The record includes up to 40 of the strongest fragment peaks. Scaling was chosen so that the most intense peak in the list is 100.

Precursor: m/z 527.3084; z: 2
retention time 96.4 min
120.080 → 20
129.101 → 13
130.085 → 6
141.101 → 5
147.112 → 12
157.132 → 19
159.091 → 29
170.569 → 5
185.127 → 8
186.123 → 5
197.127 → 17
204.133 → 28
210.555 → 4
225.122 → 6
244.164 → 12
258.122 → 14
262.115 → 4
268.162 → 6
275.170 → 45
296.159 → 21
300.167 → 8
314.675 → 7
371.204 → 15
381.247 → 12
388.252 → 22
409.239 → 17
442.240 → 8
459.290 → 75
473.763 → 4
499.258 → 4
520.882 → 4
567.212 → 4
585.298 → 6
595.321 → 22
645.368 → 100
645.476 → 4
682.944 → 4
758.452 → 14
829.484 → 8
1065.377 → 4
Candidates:
1) [-17.0265]-QIALWALAGK (confidence 0.99)
PTMs: cyclisation to pyroglutamate on the N-terminus; Calculated mass: 1052.6019 Da; Precursor error: +0.4 ppm; Explained intensity: 86%; Cleavages seen: 8 of 9; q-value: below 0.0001; Observed mass: 1052.602 Da
Peak assignments:
120.080 → 20 <none>
129.101 → 13 <y1-H2O+>
130.085 → 6 <y1-NH3+>
141.101 → 5 <none>
147.112 → 12 <y1+>
157.132 → 19 <int IA-CO>
159.091 → 29 <Imm-W>
170.569 → 5 <none>
185.127 → 8 <int IA>
186.123 → 5 <y2-H2O+>
197.127 → 17 <a2+>
204.133 → 28 <y2+>
210.555 → 4 <none>
225.122 → 6 <b2+>
244.164 → 12 <none>
258.122 → 14 <int WA>
262.115 → 4 <none>
268.162 → 6 <a3+>
275.170 → 45 <y3+>
296.159 → 21 <b3+>
300.167 → 8 <int LW>
314.675 → 7 <y6-NH3++>
371.204 → 15 <int ALW>
381.247 → 12 <a4+>
388.252 → 22 <y4+>
409.239 → 17 <b4+>
442.240 → 8 <int ALWA>
459.290 → 75 <y5+>
473.763 → 4 <none>
499.258 → 4 <none>
520.882 → 4 <none>
567.212 → 4 <none>
585.298 → 6 <none>
595.321 → 22 <b5+>
645.368 → 100 <y6+>
645.476 → 4 <none>
682.944 → 4 <none>
758.452 → 14 <y7+>
829.484 → 8 <y8+>
1065.377 → 4 <none>

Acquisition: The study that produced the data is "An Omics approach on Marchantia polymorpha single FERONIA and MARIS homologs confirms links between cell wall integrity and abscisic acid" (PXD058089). Sample source (organism): Marchantia polymorpha. Sample conditions: run type: fraction series; material: thallus with rhizoids; pooled conditions: Tak-1, Tak-2, Mpfer-1, Mpmri-1; extract: strong cation exchange fractionation; fraction: SCX fraction 8. Digest: trypsin. MS2 spectra: HCD, acquired on Q Exactive Plus.